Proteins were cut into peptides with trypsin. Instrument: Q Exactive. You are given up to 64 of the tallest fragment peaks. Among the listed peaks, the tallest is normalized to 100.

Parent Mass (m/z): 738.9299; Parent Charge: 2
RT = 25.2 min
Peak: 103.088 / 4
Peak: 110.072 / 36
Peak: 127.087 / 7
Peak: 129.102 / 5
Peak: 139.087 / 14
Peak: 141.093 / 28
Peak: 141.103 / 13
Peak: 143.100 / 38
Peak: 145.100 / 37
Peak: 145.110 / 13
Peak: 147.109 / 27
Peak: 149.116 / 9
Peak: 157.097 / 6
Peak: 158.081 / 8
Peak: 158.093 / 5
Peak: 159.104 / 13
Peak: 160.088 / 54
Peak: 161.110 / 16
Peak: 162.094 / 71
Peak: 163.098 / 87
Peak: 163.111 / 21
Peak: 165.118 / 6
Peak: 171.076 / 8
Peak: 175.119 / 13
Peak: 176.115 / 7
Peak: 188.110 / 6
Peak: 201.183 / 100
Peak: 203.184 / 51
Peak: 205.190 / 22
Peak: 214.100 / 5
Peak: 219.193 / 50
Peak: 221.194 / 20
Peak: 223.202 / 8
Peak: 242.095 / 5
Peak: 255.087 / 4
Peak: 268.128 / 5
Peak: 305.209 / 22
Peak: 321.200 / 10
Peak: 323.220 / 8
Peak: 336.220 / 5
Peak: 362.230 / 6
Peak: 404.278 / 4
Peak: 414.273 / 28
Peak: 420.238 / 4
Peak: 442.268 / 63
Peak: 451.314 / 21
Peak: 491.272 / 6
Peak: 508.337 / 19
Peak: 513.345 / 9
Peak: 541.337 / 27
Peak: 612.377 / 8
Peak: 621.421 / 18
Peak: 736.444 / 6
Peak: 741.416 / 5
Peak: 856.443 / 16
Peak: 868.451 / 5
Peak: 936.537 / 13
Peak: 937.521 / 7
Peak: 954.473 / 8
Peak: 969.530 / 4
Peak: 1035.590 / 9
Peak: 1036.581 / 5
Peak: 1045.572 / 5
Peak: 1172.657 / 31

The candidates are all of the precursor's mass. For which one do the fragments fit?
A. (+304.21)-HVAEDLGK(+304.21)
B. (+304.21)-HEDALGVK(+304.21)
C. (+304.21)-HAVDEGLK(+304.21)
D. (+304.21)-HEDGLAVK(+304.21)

Pick A, (+304.21)-HVAEDLGK(+304.21). Matched ions (b and y): 12 for A, 3 for B, 6 for C and 5 for D.

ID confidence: confident
Explained peaks:
| m/z | ion |
|---|---|
| 451.314 | y1 |
| 508.337 | y2 |
| 621.421 | y3 |
| 736.444 | y4 |
| 936.537 | y6 |
| 1035.590 | y7 |
| 442.268 | b1 |
| 541.337 | b2 |
| 612.377 | b3 |
| 741.416 | b4 |
| 856.443 | b5 |
| 969.530 | b6 |
| 414.273 | a1 |
| 513.345 | a2 |
| 110.072 | immonium H |
| 305.209 | cleaved tag |